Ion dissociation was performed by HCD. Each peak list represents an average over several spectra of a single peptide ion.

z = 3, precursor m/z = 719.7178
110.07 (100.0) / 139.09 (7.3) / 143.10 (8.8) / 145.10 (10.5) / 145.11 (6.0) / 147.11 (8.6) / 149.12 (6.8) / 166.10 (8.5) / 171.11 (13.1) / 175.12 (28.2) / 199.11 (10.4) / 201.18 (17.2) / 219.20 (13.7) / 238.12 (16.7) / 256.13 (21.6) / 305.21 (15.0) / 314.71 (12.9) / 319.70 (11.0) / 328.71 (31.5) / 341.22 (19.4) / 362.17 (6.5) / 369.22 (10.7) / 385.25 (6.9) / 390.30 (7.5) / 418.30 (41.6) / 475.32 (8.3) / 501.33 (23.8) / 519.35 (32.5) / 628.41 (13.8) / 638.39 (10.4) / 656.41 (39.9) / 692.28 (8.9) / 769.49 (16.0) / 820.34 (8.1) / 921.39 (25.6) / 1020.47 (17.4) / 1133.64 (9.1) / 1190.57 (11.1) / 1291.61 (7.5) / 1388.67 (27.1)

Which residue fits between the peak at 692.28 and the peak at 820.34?
The spacing of 128.06 matches glutamine (Q), whose residue mass is 128.06.

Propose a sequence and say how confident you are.
(+304.21)-ITHIPTGIVTQC(+57.02)QNDR
Confidence: 99%

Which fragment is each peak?
imm(H) 110.07, internal-GI 171.11, y1 175.12, internal-PT 199.11, internal-PTG-H2O 238.12, internal-PTG 256.13, cleaved tag 305.21, b3-H2O(2+) 319.70, b3(2+) 328.71, internal-IPTG 369.22, b4(2+) 385.25, a1 390.30, b1 418.30, b2-H2O 501.33, b2 519.35, a3 628.41, b3-H2O 638.39, b3 656.41, y5 692.28, b4 769.49, y6 820.34, y7 921.39, y8 1020.47, y10 1190.57, y11 1291.61, y12 1388.67

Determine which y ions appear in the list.
y1, y5, y6, y7, y8, y10, y11 and y12.